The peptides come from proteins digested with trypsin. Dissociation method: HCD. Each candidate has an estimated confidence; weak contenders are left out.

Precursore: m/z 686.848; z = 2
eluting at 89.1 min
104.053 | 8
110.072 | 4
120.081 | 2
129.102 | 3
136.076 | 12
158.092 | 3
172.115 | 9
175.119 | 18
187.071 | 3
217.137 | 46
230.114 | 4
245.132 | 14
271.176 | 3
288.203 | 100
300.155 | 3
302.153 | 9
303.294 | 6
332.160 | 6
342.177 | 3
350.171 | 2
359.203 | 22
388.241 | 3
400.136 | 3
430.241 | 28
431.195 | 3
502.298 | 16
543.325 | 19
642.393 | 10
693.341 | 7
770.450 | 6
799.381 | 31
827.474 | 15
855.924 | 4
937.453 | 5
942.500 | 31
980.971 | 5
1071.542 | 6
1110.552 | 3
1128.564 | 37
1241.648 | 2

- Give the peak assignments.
  y1 175.119, y3 359.203, y4 430.241, y5 543.325, y6 642.393, y7 770.450, y8 827.474, y9 942.500, y10 1071.542, y11 1128.564, y12 1241.648, b2 245.132, b3 302.153, b4 431.195, y1-17 158.092, y3-17 342.177, y11-18 1110.552, a2 217.137, int(GE) 187.071, int(LGE) 300.155, immonium M 104.053

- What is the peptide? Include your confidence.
    MLGEN[Deamidated]GQVIAPSR	99%

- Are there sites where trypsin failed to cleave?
  There are none.

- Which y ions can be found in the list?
  y1, y3, y4, y5, y6, y7, y8, y9, y10, y11 and y12.